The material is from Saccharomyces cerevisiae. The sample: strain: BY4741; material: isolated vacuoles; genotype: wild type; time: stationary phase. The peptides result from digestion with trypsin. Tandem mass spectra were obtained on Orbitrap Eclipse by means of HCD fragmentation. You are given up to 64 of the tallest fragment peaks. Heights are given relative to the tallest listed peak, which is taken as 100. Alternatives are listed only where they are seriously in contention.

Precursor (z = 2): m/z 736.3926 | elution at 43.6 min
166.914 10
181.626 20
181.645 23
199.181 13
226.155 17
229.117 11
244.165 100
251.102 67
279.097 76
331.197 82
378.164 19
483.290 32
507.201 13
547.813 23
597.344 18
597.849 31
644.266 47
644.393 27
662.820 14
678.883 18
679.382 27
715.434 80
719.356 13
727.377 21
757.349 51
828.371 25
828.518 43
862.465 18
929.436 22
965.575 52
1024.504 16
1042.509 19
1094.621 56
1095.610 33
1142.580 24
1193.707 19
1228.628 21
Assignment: DYVEHIATLVSPK [99%]
Error: -0.8 ppm
Explained intensity: 80%
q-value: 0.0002
From protein: Alpha-1,2-mannosyltransferase MNN2 (MNN2, P38069)
Taxon: Saccharomyces cerevisiae
Annotated peaks:
166.914 10 n/a
181.626 20 n/a
181.645 23 n/a
199.181 13 n/a
226.155 17 y2-18
229.117 11 internal VE
244.165 100 y2
251.102 67 a2
279.097 76 b2
331.197 82 y3
378.164 19 b3
483.290 32 y9(2+)
507.201 13 b4
547.813 23 y10(2+)
597.344 18 y11(2+)
597.849 31 n/a
644.266 47 b5
644.393 27 y6
662.820 14 n/a
678.883 18 y12(2+)
679.382 27 y12(2+) 13C
715.434 80 y7
719.356 13 n/a
727.377 21 parent-18(2+)
757.349 51 b6
828.371 25 n/a
828.518 43 y8
862.465 18 n/a
929.436 22 b8
965.575 52 y9
1024.504 16 b9-18
1042.509 19 b9
1094.621 56 y10
1095.610 33 n/a
1142.580 24 n/a
1193.707 19 n/a
1228.628 21 b11